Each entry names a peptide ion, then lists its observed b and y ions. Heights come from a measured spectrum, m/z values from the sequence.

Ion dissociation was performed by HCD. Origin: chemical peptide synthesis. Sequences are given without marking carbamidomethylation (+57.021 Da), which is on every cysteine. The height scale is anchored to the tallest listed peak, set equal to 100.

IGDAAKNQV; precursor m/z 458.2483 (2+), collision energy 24
[118.086]=25 <y1>
[171.113]=53 <b2>
[286.140]=50 <b3>
[357.177]=18 <b4>
[399.709]=35 <b8 2+>
[488.283]=31 <y4>
[559.320]=38 <y5>
[630.357]=31 <y6>
[745.384]=89 <y7>
[798.410]=35 <b8>
[802.405]=100 <y8>

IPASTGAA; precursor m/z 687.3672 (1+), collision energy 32
[211.144]=41 <b2>
[218.114]=10 <y3>
[282.181]=37 <b3>
[369.213]=28 <b4>
[406.193]=17 <y5>
[574.283]=100 <y7>
[598.320]=30 <b7>

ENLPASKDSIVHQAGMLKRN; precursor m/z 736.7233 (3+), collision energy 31
[133.061]=9 <y1>
[244.093]=68 <b2>
[289.162]=2 <y2>
[357.177]=10 <b3>
[459.253]=2 <y8 2+>
[527.782]=13 <y9 2+>
[530.341]=3 <y4>
[577.317]=2 <y10 2+>
[646.336]=3 <b12 2+>
[677.375]=7 <y12 2+>
[710.365]=4 <b13 2+>
[718.403]=15 <y6>
[734.888]=8 <y13 2+>
[789.440]=22 <y7>
[798.936]=6 <y14 2+>
[842.452]=11 <y15 2+>
[877.970]=11 <y16 2+>
[917.499]=24 <y8>
[926.497]=100 <y17 2+>
[983.039]=5 <y18 2+>
[1054.557]=12 <y9>
[1153.626]=3 <y10>
[1154.605]=3 <b11>

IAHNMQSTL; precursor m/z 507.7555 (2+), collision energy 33
[132.102]=100 <y1>
[185.128]=9 <b2>
[218.619]=1 <b4 2+>
[233.150]=99 <y2>
[320.182]=8 <y3>
[322.187]=60 <b3>
[348.168]=21 <b6 2+>
[391.684]=8 <b7 2+>
[436.230]=64 <b4>
[442.208]=2 <b8 2+>
[448.240]=2 <y4>
[567.271]=91 <b5>
[693.324]=1 <y6>
[695.329]=85 <b6>
[782.361]=33 <b7>
[830.383]=5 <y7>
[883.409]=10 <b8>
[901.420]=4 <y8>

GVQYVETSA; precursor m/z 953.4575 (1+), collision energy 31
[157.097]=11 <b2>
[177.087]=4 <y2>
[278.135]=6 <y3>
[285.156]=100 <b3>
[448.219]=50 <b4>
[506.246]=2 <y5>
[547.287]=20 <b5>
[676.330]=5 <b6>
[777.378]=4 <b7>

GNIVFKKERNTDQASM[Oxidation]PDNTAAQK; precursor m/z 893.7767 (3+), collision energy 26
[147.113]=22 <y1>
[172.072]=26 <b2>
[275.171]=22 <y2>
[285.156]=87 <b3>
[346.208]=26 <y3>
[384.224]=30 <b4>
[417.246]=9 <y4>
[531.293]=13 <b5>
[536.817]=9 <b9 2+>
[632.336]=35 <y6>
[644.362]=13 <b11 2+>
[701.875]=100 <b12 2+>
[765.905]=22 <b13 2+>
[801.423]=57 <b14 2+>
[844.416]=96 <y8>
[844.939]=30 <b15 2+>
[882.402]=35 <y16 2+>
[918.457]=87 <b16 2+>
[946.924]=22 <y17 2+>
[991.451]=17 <y9>
[1010.971]=43 <y18 2+>
[1024.497]=30 <b18 2+>
[1075.019]=30 <y19 2+>
[1078.483]=26 <y10>
[1148.553]=74 <y20 2+>
[1149.521]=35 <y11>
[1167.561]=26 <b21 2+>
[1198.087]=26 <y21 2+>
[1203.079]=35 <b22 2+>
[1267.109]=17 <b23 2+>
[1277.579]=22 <y12>

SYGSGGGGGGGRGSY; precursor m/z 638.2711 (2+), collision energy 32
[182.081]=10 <y1>
[251.103]=46 <b2>
[269.113]=2 <y2>
[308.124]=29 <b3>
[355.664]=3 <y8 2+>
[384.175]=5 <y9 2+>
[395.156]=6 <b4>
[412.686]=3 <y10 2+>
[441.197]=11 <y11 2+>
[452.178]=2 <b5>
[475.707]=4 <b12 2+>
[484.713]=7 <y12 2+>
[504.218]=22 <b13 2+>
[513.223]=13 <y13 2+>
[539.257]=7 <y5>
[594.755]=11 <y14 2+>
[596.279]=11 <y6>
[653.300]=22 <y7>
[710.322]=30 <y8>
[767.343]=42 <y9>
[824.365]=48 <y10>
[881.386]=70 <y11>
[950.407]=4 <b12>
[968.418]=36 <y12>
[1007.429]=9 <b13>
[1025.439]=100 <y13>

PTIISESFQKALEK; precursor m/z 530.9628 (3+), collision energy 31
[147.113]=29 <y1>
[199.108]=52 <b2>
[276.155]=12 <y2>
[294.689]=2 <y5 2+>
[312.192]=20 <b3>
[358.719]=2 <y6 2+>
[389.239]=8 <y3>
[425.276]=10 <b4>
[432.253]=6 <y7 2+>
[460.277]=20 <y4>
[475.769]=22 <y8 2+>
[512.308]=3 <b5>
[540.290]=7 <y9 2+>
[566.306]=4 <b10 2+>
[583.806]=73 <y10 2+>
[588.372]=23 <y5>
[601.824]=7 <b11 2+>
[640.348]=100 <y11 2+>
[641.350]=22 <b6>
[658.366]=2 <b12 2+>
[696.890]=83 <y12 2+>
[716.430]=16 <y6>
[722.888]=1 <b13 2+>
[728.383]=5 <b7>
[747.414]=74 <y13 2+>
[863.499]=11 <y7>
[950.531]=18 <y8>
[1003.509]=3 <b9>
[1079.573]=8 <y9>
[1166.605]=29 <y10>
[1279.689]=9 <y11>

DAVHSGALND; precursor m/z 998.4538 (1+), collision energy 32
[187.071]=5 <b2>
[248.088]=8 <y2>
[286.140]=4 <b3>
[361.172]=4 <y3>
[423.199]=100 <b4>
[489.230]=1 <y5>
[510.231]=57 <b5>
[567.252]=38 <b6>
[576.262]=8 <y6>
[638.289]=96 <b7>
[713.321]=62 <y7>
[751.373]=35 <b8>
[812.390]=8 <y8>
[865.416]=20 <b9>
[883.427]=7 <y9>